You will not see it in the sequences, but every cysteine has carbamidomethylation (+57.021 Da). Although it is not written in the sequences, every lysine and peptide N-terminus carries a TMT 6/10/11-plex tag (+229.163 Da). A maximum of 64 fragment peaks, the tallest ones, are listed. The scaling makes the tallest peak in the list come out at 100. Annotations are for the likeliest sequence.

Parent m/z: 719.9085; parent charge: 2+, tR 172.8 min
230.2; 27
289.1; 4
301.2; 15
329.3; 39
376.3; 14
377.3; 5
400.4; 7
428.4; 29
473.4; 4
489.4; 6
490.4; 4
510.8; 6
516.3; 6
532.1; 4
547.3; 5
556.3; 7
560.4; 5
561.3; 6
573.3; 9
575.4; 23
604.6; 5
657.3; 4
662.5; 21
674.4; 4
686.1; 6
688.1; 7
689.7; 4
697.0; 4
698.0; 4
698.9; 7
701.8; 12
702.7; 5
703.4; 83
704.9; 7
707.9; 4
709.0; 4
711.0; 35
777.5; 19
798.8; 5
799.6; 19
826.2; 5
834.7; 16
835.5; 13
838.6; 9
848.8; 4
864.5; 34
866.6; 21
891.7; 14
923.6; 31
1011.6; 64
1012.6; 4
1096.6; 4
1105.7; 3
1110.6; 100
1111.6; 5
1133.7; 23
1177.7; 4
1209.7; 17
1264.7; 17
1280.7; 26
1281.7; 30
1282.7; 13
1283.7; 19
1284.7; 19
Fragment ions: {"516.3": "y4", "573.3": "y5", "777.5": "y7", "864.5": "y8", "1011.6": "y9", "1110.6": "y10", "329.3": "b1", "428.4": "b2", "575.4": "b3", "662.5": "b4", "866.6": "b6", "923.6": "b7", "1133.7": "b9", "1264.7": "b10", "289.1": "y2-NH3", "703.4": "y6-NH3", "301.2": "a1", "400.4": "a2", "838.6": "a6", "1105.7": "a9", "711.0": "p-H2O^2", "1012.6": "y9 iso1", "1111.6": "y10 iso1"}
Ranked matches:
#1 VVFSGFGPIMR, probability 0.99
Mods: only the fixed ones; Precursor error: +1.3 ppm; Cleavages seen: 8 of 10; From protein: Protein AF-17 (MLLT6, P55198); Position in protein: 398-408; Species: Homo sapiens; Order not fixed by the main ion series: G5-F6, P8-I9

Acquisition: Derived from Homo sapiens. Conditions of this sample: run type: fraction series; strain: Jurkat; material: cells; health: T-cell acute lymphoblastic leukemia cell line; time: 4 hours; tmt channels: vehicle (DMSO) x3, ALV1 1 µM, ALV2 1 µM; fraction: 8. Peptides were produced with trypsin as the protease. Acquired on Orbitrap Fusion Lumos with CID. Fragment masses are of low resolution, good to about 0.5 m/z.